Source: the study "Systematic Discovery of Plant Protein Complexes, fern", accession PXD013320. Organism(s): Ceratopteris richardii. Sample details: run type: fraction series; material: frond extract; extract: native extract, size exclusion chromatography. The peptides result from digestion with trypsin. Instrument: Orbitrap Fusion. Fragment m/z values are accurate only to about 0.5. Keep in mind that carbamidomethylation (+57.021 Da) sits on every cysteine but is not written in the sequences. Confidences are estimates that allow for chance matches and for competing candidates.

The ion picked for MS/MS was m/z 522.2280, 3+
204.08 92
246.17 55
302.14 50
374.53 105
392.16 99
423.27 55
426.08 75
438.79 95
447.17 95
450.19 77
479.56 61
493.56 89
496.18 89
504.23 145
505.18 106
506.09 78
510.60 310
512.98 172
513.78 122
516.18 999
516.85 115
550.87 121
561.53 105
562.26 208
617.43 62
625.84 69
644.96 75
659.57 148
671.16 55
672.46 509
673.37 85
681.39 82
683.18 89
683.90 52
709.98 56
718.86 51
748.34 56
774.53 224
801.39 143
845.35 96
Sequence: QADQMDKWDQDGK (confidence 99%)
Calculated mass: 1563.6624 Da; Share of listed intensity explained: 56%; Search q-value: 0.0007; Source protein: Uncharacterized protein (KP509_26G010800, A0A8T2RKP7); Residues whose order the peaks leave open: Q10-D11, G12-K13
Fragment assignments:
516.18	prec-H2O+++
672.46	b_11-H2O++
562.26	y_5+
550.87	b_9-H2O++
561.53	y_9++
374.53	y_6++
447.17	y_4+
438.79	y_7++
204.08	y_2+
683.18	y_11++
496.18	y_8++
681.39	b_11++
426.08	b_4-NH3+
625.84	y_10++
479.56	y_12+++
748.34	y_6+
671.16	b_6-H2O+
718.86	y_12++
302.14	y_3-NH3+